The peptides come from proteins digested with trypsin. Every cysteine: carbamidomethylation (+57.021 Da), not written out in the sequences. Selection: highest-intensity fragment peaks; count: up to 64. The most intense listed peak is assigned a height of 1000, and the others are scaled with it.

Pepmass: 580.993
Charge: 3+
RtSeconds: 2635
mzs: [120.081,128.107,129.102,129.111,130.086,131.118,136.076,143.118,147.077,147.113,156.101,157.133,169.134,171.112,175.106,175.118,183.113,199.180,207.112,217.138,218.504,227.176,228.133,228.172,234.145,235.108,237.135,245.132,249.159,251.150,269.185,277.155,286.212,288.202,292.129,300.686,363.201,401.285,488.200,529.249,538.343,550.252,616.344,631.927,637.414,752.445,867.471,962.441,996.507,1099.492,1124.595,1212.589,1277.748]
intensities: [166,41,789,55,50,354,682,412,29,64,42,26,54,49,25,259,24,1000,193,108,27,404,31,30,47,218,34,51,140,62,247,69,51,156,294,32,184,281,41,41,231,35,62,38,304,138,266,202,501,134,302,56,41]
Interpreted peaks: 136.076 imm(Y); 175.118 y1; 199.180 a2; 207.112 int YA-CO; 227.176 b2; 228.133 int AGV; 228.172 int VK; 235.108 int YA; 237.135 int VH; 249.159 int LY-CO; 251.150 int HL; 277.155 int LY; 288.202 y2; 292.129 int YAG; 401.285 y3; 488.200 int KEDD; 538.343 y4; 637.414 y5; 752.445 y6; 867.471 y7; 996.507 y8; 1124.595 y9
Best match: ILYAGVKEDDVHLLR
P(correct): 99%
PTMs: none
Elemental formula: C79H129N21O23
Theoretical neutral mass: 1739.9570 Da
Explained intensity: 61%
Backbone bonds with an ion: 10 of 14
Source protein: Cytosol aminopeptidase (pepA, O25294)
Residues: 57-71